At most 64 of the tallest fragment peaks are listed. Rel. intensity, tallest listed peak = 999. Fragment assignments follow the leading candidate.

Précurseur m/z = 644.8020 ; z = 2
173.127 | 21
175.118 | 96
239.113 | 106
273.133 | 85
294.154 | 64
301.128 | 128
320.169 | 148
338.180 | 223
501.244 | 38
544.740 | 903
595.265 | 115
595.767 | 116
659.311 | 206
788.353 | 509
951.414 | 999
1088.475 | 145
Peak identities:
y1: 175.118
y5: 659.311
y8: 1088.475
y8++: 544.740
y9++: 595.265
b3: 338.180
b4: 501.244
b7: 788.353
b8: 951.414
b3-H2O: 320.169
a2: 173.127
int. TH: 239.113
int. HY-CO: 273.133
int. HY: 301.128
y9++ isotope: 595.767
First choice: VTHYESAYYR (confidence 99%)
Modifications: none | Monoisotopic mass: 1287.5884 Da | Matched intensity: 98% | Backbone bonds with an ion: 8 of 9 | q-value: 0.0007 | Neutral mass: 1287.589 Da

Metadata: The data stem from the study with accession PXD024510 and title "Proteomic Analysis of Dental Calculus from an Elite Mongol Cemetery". Sample conditions: organism: Homo sapiens; material: dental calculus (archaeological); extract: SP3 protein extraction, trypsin digest. Enzymatic digestion was performed using trypsin. These spectra were measured on Q Exactive.